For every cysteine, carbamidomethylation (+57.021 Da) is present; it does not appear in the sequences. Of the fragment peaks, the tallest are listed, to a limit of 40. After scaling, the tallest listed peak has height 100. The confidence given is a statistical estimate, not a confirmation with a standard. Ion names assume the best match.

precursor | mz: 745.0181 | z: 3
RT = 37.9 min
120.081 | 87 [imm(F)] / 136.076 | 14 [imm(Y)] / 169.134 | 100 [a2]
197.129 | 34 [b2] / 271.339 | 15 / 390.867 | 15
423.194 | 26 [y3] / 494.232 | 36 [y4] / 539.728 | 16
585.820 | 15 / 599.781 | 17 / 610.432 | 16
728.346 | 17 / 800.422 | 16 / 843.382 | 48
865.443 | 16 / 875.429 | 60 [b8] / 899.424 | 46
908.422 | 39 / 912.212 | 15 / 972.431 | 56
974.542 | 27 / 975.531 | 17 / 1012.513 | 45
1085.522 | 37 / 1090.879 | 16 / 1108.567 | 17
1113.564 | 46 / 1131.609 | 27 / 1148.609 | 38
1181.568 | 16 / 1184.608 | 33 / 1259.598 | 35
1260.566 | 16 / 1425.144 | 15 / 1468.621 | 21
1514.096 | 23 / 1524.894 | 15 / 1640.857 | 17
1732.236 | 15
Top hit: PVSARYSNVSSIEDSFAM(+15.99)EK (60%)
Observed mass: 2232.032 Da

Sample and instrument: Sample origin: Homo sapiens. Protease for the digest: trypsin. The experiment used HCD for fragmentation.